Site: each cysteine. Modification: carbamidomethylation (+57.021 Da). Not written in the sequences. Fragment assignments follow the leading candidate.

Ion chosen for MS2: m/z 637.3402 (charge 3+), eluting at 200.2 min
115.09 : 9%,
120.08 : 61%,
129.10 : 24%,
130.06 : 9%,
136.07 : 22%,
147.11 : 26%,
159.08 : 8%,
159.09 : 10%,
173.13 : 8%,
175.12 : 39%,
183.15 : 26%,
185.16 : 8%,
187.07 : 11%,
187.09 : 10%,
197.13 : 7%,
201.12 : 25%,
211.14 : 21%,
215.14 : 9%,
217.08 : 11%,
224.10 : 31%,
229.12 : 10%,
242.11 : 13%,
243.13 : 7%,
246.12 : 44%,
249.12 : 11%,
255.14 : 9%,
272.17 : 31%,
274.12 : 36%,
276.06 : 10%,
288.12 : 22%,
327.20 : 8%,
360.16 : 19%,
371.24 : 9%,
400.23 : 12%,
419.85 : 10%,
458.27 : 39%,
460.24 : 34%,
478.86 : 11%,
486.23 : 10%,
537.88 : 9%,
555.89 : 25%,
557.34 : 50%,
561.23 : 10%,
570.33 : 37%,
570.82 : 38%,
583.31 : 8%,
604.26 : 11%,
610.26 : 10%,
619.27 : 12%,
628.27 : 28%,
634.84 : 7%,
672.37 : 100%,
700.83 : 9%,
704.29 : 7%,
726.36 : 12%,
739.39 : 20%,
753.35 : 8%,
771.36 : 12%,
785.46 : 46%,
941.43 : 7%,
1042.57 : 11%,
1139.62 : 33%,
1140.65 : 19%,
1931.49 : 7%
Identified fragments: y1 at 175.12; y2 at 272.17; y3 at 371.24; y4 at 458.27; y5 at 557.34; y6 at 672.37; y7 at 785.46; y11 2+ at 570.33; b2 at 274.12; b5 at 561.23; b7 at 771.36; y2-NH3 at 255.14; b7-H2O at 753.35; a2 at 246.12; int. SL-CO at 173.13; int. PL-CO at 183.15; int. VP at 197.13; int. SL at 201.12; int. PL at 211.14; int. SE at 217.08; int. PGS-H2O at 224.10; int. LD at 229.12; int. PGS at 242.11; int. SEA at 288.12; int. PGSLLD at 583.31; immonium W at 159.09; y11 2+ isotope at 570.82
Best hit: SWSEAPLPGSLLDVSVPR (confidence 0.99)
Modifications: none | Precursor error: +2.2 ppm | Intensity explained: 56% | From protein: Apolipoprotein B receptor (APOBR, Q0VD83) | Position in protein: 982-999 | Neutral mass: 1908.999 Da

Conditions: The sample was prepared from Homo sapiens. The technique used to fragment the peptides was HCD.